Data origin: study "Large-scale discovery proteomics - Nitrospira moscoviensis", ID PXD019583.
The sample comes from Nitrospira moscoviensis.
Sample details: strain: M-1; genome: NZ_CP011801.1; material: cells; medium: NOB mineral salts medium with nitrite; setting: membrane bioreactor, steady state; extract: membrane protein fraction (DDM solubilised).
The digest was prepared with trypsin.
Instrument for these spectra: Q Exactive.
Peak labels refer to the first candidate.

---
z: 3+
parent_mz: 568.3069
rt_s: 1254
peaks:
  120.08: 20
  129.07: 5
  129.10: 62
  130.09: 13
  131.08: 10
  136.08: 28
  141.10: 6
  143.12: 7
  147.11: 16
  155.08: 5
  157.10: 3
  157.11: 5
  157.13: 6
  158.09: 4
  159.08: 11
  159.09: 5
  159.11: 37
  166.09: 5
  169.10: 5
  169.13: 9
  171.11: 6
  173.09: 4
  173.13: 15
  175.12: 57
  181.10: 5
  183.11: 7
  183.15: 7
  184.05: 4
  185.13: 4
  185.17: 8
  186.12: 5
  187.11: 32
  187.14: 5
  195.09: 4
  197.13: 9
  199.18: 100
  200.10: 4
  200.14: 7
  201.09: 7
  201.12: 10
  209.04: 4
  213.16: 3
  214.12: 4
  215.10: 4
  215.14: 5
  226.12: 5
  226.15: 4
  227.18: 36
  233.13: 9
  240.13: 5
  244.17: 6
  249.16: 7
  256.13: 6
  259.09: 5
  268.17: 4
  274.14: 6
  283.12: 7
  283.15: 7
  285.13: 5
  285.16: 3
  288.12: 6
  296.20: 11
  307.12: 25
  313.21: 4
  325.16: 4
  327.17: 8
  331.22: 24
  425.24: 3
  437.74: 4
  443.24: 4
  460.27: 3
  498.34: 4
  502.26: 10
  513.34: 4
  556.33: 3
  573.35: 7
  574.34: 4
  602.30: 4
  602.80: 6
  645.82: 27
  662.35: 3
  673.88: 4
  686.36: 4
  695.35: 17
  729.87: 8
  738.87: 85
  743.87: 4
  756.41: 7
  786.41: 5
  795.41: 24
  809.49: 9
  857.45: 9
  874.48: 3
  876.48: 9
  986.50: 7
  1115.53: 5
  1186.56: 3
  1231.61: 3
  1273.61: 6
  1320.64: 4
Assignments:
ion	m/z
y1	175.12
y2	331.22
y4	573.35
y7	874.48
y7++	437.74
y8++	502.26
y10++	602.30
y11++	645.82
y12++	695.35
y13++	738.87
y14++	795.41
b2	227.18
y1-H2O	157.11
y1-NH3	158.09
y2-H2O	313.21
y3-NH3	443.24
y4-NH3	556.33
y6-NH3	756.41
y7-NH3	857.45
y8-NH3	986.50
y9-NH3	1115.53
y11-NH3	1273.61
y13-H2O++	729.87
y14-H2O++	786.41
b3-H2O	296.20
a2	199.18
int(SA-CO)	131.08
int(TA-H2O)	155.08
int(SA)	159.08
int(SV-CO)	159.11
int(SV-H2O)	169.10
int(TA)	173.09
int(LS-CO)	173.13
int(LS-H2O)	183.11
int(SV)	187.11
int(AE)	201.09
int(LS)	201.12
int(SVS-H2O)	256.13
int(EE)	259.09
int(SVS)	274.14
int(SAE)	288.12
Sequence: ILSVSAEETAEIERR
How sure: 99%
Modifications: none
Formula: C71H123N21O27
Monoisotopic mass: 1701.8897 Da
Intensity explained: 59%
Bond coverage: 10 of 14
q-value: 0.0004
Species: Nitrospira moscoviensis
Observed mass: 1701.899 Da